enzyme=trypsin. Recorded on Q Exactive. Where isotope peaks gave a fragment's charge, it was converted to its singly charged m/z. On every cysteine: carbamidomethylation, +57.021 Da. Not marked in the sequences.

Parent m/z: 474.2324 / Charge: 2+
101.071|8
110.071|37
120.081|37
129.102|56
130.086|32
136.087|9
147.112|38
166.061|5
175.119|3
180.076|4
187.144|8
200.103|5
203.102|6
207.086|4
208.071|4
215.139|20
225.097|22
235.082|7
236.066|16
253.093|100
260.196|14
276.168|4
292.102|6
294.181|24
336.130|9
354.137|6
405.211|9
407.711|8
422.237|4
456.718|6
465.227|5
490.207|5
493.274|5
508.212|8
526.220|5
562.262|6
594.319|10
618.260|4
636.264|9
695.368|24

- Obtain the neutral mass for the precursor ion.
  The value is 946.450 Da, the product of (m/z − 1.00728) and 2.

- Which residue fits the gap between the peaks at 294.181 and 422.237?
  A gap of 128.056 fits glutamine (Q), residue mass 128.059.

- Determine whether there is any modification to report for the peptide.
  None.

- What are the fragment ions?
  253.093 = b2; 129.102 = y1-H2O; 147.112 = y1; 110.071 = imm H; 120.081 = imm F; 130.086 = y1-NH3; 294.181 = y2; 695.368 = y6; 225.097 = a2; 594.319 = y5; 405.211 = y3-NH3; 636.264 = b6-H2O; 336.130 = b3-H2O; 508.212 = b5-H2O; 101.071 = imm Q; 407.711 = y7-H2O^2+; 235.082 = b2-H2O; 354.137 = b3; 203.102 = internal-TT; 526.220 = b5; 493.274 = y4; 465.227 = parent-H2O^2+; 200.103 = internal-AQ; 422.237 = y3; 276.168 = y2-H2O

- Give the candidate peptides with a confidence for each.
  DHTTAQFK (firm, 99%)